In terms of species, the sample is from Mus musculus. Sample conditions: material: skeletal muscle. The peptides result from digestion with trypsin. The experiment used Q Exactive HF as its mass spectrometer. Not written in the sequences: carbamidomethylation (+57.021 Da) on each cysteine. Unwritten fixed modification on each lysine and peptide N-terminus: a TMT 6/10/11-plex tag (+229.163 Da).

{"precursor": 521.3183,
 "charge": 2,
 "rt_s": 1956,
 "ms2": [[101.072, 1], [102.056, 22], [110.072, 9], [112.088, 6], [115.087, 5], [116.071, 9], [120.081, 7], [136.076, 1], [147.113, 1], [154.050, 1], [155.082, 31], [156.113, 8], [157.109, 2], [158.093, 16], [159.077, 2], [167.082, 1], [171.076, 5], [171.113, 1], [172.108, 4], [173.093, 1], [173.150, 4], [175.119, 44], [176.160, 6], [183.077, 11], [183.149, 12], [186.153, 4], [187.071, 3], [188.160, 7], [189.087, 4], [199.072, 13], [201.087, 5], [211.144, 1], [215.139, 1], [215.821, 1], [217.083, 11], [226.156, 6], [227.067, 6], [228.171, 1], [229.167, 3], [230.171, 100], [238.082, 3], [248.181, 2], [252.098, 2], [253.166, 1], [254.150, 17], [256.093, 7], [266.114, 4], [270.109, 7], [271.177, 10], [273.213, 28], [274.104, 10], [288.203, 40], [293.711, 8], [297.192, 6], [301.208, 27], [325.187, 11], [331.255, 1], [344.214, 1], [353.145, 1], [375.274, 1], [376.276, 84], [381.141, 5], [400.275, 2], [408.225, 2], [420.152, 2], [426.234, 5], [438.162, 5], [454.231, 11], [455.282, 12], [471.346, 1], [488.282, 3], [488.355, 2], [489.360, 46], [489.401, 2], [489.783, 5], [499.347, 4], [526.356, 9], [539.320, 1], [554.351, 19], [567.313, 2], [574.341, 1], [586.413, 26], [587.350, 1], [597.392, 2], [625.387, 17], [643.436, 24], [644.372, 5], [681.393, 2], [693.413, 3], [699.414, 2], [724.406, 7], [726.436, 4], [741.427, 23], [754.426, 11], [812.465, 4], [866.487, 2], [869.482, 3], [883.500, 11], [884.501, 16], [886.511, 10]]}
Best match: APGVAELR (firm)
Molecular formula: C43[13C]4H81N12[15N]O13
Error: +3.8 ppm
Share of listed intensity explained: 47%
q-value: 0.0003
Protein's organism: Mus musculus
Measured neutral mass: 1040.622 Da
Residues whose order the peaks leave open: none
Annotated peaks: imm(E) at 102.056, imm(R-NH3) at 112.088, y1-H2O at 157.109, y1-NH3 at 158.093, y1 at 175.119, intact tag at 230.171, internal PGV at 254.150, y2-NH3 at 271.177, a1 at 273.213, y2 at 288.203, b1 at 301.208, internal PGVA at 325.187, internal PGVAE at 454.231, b3 at 455.282, y4 at 488.282, a4 at 526.356, b4 at 554.351, internal PGVAEL at 567.313, y5 at 587.350, a5 at 597.392, b5 at 625.387, y6 at 644.372, y7-NH3 at 724.406, a6 at 726.436, y7 at 741.427, b6 at 754.426